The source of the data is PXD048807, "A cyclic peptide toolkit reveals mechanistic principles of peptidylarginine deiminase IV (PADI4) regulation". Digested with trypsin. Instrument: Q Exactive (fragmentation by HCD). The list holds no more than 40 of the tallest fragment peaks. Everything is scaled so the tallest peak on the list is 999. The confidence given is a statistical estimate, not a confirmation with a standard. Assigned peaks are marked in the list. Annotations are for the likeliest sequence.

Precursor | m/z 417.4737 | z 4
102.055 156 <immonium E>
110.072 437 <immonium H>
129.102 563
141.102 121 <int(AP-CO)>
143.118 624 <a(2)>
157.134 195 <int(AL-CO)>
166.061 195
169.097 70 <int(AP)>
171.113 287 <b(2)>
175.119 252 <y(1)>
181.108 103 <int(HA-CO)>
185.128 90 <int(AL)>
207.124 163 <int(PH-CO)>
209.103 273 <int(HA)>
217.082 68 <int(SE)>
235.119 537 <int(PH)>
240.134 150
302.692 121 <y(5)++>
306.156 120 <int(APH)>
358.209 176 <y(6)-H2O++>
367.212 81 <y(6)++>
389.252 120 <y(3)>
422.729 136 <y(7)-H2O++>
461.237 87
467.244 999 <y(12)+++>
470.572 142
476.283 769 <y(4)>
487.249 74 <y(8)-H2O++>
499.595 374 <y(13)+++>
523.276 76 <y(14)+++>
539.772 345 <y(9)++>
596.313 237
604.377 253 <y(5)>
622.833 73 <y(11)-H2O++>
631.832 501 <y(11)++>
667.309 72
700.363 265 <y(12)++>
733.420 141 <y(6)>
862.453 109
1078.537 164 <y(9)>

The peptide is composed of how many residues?
Residue count: 15.

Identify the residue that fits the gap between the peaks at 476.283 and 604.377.
The gap is 128.094, which matches lysine (K), residue mass 128.095.

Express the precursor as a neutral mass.
Evaluating 4 × (m/z − 1.00728) gives 1665.866 Da.

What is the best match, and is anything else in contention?
  VAPHALSEEEKSTLR [high, 99%]

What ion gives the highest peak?
The peak at m/z 467.244 is the ion y(12)+++, which here means the last 12 residues (HALSEEEKSTLR), charge 3+.

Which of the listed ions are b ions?
b2.